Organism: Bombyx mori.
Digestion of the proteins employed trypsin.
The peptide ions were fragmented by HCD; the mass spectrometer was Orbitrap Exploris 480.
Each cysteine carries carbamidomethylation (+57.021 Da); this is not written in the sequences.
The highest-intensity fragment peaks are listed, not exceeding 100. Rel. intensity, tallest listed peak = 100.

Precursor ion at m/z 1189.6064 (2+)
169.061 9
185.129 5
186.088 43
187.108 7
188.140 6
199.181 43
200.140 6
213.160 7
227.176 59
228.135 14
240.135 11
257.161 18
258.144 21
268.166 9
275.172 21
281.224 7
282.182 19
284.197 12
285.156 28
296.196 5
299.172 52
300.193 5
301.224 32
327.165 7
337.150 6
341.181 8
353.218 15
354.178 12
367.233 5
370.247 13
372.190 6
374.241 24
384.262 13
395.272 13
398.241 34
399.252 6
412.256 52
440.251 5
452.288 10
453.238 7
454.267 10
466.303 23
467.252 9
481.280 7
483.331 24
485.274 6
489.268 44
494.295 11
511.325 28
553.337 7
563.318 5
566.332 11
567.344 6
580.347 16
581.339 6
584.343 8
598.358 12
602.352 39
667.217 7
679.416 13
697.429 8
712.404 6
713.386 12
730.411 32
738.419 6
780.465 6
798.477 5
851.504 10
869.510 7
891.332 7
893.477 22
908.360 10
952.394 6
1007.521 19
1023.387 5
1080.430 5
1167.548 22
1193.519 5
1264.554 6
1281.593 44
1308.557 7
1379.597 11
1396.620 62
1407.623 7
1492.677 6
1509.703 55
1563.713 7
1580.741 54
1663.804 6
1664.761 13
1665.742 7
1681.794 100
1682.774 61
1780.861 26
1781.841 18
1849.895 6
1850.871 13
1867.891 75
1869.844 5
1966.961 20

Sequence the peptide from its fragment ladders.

The 2+ precursor at m/z 1189.6064 corresponds to a neutral mass of 2377.198 Da.

y ions read from the C-terminal end; the starting point is water plus a proton (19.018):
y2 275.172: +256.154 = maybe K + Q; order not shown
y3 374.241: +99.069 = V
y4 489.268: +115.027 = D
y5 602.352: +113.084 = L/I
y6 730.411: +128.059 = Q
y7 893.477: +163.066 = Y
y8 1007.521: +114.044 = N
y9 1167.548: +160.027 = C(+57.02)
y10 1281.593: +114.045 = N
y11 1396.620: +115.027 = D
y12 1509.703: +113.083 = L/I
y13 1580.741: +71.038 = A
y14 1681.794: +101.053 = T
y15 1780.861: +99.067 = V
y16 1867.891: +87.030 = S
y17 1966.961: +99.070 = V
MH+ minus the last y ion: 411.24 = a gap, left open

b series, N-terminal end first, starting from the mass of a proton (1.007):
b2 227.176: +226.169 = maybe L/I + L/I
b3 284.197: +57.021 = G
b4 412.256: +128.059 = Q
b5 511.325: +99.069 = V
b6 598.358: +87.033 = S
b7 697.429: +99.071 = V
b8 798.477: +101.048 = T
b9 869.510: +71.033 = A

Together the steps give [gap 226.169]GQVSVTALDNCNYQLDV[gap 256.154], with each open stretch written as its mass. I and L are not distinguished.

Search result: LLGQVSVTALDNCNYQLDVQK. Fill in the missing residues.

LL accounts for the 226.169 gap (calc. 226.168).
QK accounts for the 256.154 gap (calc. 256.154).
Calculated mass 2377.195 Da; observed 2377.198 Da.

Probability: 0.99
Ions assigned:
- y14, 1681.794
- y16, 1867.891
- y11, 1396.620
- b2, 227.176
- y12, 1509.703
- y13, 1580.741
- int LGQ, 299.172
- b4, 412.256
- y4, 489.268
- y10, 1281.593
- int GQ, 186.088
- a2, 199.181
- y5, 602.352
- int LGQV, 398.241
- y6, 730.411
- int GQV, 285.156
- b5, 511.325
- y15, 1780.861
- a5, 483.331
- y3, 374.241
- y9, 1167.548
- y7, 893.477
- y2, 275.172
- y2-NH3, 258.144
- y17, 1966.961
- y8, 1007.521
- y2-H2O, 257.161
- b6-H2O, 580.347
- int QV, 228.135
- a4, 384.262
- b7-H2O, 679.416
- y16-NH3, 1850.871
- y14-NH3, 1664.761
- y6-NH3, 713.386
- b6, 598.358
- b3, 284.197
- y11-NH3, 1379.597
- b5-NH3, 494.295
- b9-H2O, 851.504
- b7, 697.429
- y5-H2O, 584.343
- int VS, 187.108
- b9, 869.510
- y13-NH3, 1563.713
- int QV-CO, 200.140
- y12-NH3, 1492.677
- y6-H2O, 712.404
- b8-H2O, 780.465
- int GQVS, 372.190
- y16-H2O, 1849.895
- int AL, 185.129
- b8, 798.477